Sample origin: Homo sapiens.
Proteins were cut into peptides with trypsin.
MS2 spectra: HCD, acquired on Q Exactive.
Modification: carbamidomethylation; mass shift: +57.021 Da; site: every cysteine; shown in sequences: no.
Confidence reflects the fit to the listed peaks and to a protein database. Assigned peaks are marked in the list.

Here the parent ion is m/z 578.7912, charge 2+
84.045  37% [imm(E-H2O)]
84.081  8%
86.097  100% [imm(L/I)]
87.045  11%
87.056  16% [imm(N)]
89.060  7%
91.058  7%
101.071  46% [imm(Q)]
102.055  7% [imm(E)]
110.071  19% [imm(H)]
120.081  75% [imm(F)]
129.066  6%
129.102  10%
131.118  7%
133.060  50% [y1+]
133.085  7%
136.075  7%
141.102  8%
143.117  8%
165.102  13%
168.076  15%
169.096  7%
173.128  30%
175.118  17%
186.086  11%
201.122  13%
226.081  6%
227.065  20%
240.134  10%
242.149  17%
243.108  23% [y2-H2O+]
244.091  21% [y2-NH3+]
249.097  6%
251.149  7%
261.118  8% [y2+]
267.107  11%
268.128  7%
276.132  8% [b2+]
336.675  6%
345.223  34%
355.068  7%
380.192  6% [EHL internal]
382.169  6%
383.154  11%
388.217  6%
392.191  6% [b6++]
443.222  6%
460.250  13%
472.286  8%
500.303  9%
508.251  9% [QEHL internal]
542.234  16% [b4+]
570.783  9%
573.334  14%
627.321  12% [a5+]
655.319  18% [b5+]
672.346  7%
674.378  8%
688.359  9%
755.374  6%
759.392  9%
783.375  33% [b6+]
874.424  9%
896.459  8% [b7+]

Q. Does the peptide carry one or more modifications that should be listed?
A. No.

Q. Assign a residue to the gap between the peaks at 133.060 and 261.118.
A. The two peaks differ by 128.058; this matches glutamine (Q), residue mass 128.059.

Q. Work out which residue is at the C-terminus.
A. That is asparagine (N).

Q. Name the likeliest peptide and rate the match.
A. FQEHLQLQN (confidence 0.99)